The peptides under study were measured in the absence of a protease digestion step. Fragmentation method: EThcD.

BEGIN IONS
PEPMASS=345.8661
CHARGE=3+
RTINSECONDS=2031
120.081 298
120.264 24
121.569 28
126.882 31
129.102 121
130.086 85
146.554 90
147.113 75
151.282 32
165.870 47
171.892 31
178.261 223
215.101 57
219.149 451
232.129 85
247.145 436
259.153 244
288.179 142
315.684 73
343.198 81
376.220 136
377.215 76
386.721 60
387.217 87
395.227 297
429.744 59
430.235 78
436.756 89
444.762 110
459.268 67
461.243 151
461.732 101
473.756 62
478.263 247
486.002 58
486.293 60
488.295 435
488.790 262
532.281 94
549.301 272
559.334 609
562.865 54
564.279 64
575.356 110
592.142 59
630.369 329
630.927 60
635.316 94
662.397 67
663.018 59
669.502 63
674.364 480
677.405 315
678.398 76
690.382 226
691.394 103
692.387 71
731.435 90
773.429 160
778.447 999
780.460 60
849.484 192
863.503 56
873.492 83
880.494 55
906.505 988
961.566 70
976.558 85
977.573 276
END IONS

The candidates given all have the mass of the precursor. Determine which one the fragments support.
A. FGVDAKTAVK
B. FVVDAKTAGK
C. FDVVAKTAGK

B, namely FVVDAKTAGK.

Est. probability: 0.99
Marked peaks: 120.081 imm F; 129.102 y1-H2O+; 130.086 y1-NH3+; 147.113 y1+; 215.101 internal VD; 219.149 a2+; 247.145 b2+; 259.153 z3+; 288.179 y6++; 376.220 y4+; 387.217 z8++; 395.227 y8++; 436.756 z9++; 444.762 y9++; 461.243 b4+; 478.263 c4+; 488.295 z5+; 532.281 b5+; 549.301 c5+; 559.334 z6+; 575.356 y6+; 674.364 z7+; 677.405 c6+; 690.382 y7+; 773.429 z8+; 778.447 c7+; 849.484 c8+; 906.505 c9+